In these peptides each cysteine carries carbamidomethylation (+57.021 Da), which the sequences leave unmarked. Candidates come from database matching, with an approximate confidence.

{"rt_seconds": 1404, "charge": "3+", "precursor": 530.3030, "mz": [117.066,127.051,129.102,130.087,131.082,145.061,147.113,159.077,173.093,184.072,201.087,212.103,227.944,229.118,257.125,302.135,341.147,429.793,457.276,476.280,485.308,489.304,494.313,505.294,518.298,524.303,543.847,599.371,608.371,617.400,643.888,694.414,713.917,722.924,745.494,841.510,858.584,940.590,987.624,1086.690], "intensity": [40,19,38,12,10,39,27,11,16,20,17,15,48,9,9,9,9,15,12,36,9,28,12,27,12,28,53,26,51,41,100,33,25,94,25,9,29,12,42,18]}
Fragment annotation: 147.11 -> y1 +K; 489.30 -> y5; 617.40 -> y6 +K; 745.49 -> y7 +K; 858.58 -> y8 +L; 429.79 -> y8^2; 987.62 -> y9 +E; 494.31 -> y9^2; 1086.69 -> y10 +V; 543.85 -> y10^2; 608.37 -> y11^2 +E; 643.89 -> y12^2 +A; 694.41 -> y13^2 +T; 722.92 -> y14^2 +G; 145.06 -> b2 +GS; 129.10 -> y1-H2O; 130.09 -> y1-NH3; 485.31 -> y9-H2O^2; 599.37 -> y11-H2O^2; 713.92 -> y14-H2O^2; 127.05 -> b2-H2O; 184.07 -> b3-H2O; 117.07 -> a2; 524.30 -> p-H2O^3; 131.08 -> int. GT-CO; 159.08 -> int. GT; 173.09 -> int. TA; 201.09 -> int. AE; 229.12 -> int. EV; 302.14 -> int. TAE
First choice: GSGTAEVELKKGATLK
How sure: very high, 99%
Alternative assignments: none close
Formula: C68H121N19O24; Monoisotopic mass: 1587.8832 Da; Precursor error: +2.5 ppm; Backbone bonds with an ion: 11 of 15; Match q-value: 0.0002; Order not shown by the fragments: G1-S2, G12-L15

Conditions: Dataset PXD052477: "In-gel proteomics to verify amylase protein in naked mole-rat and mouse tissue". Species listed for the study: Mus musculus and Heterocephalus glaber. The study asks how naked mole-rat hearts handle glycogen under anoxia and whether amylase protein is present in naked mole-rat and mouse organs. Heart, liver and brain homogenates from both species were separated by SDS-PAGE, and bands in the expected amylase size ranges were excised and analysed by proteomics to verify amylase. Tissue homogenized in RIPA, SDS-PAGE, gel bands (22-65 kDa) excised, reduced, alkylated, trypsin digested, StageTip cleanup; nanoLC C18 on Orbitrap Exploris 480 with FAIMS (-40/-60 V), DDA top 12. Sample details: extract: in-gel tryptic digest. The digest was prepared with trypsin. The instrument in this experiment was Orbitrap Exploris 480; ions were fragmented by HCD.